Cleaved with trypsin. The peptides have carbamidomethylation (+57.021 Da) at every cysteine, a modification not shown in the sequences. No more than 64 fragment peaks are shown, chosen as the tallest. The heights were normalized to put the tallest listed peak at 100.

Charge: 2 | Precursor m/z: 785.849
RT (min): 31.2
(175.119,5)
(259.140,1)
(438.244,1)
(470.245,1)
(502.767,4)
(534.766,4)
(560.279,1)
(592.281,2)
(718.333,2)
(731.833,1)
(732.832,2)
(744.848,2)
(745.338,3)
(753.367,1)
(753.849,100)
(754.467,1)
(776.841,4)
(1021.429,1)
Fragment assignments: 175.119 y1 +R | 470.245 y7²⁺ | 534.766 y8²⁺ +E | 592.281 y9²⁺ +D | 259.140 y2-NH3 | 438.244 y7-CH4SO²⁺ | 502.767 y8-CH4SO²⁺ | 560.279 y9-CH4SO²⁺ | 753.849 p-CH4SO²⁺ | 776.841 p-H2O²⁺
What it could be: {"SGNEDEFRNM[Oxidation]VTR": "90%"}
Modifications: oxidation on M10 | Molecular formula: C62H99N21O25S | Monoisotopic mass: 1569.6842 Da | Backbone bonds with an ion: 4 of 12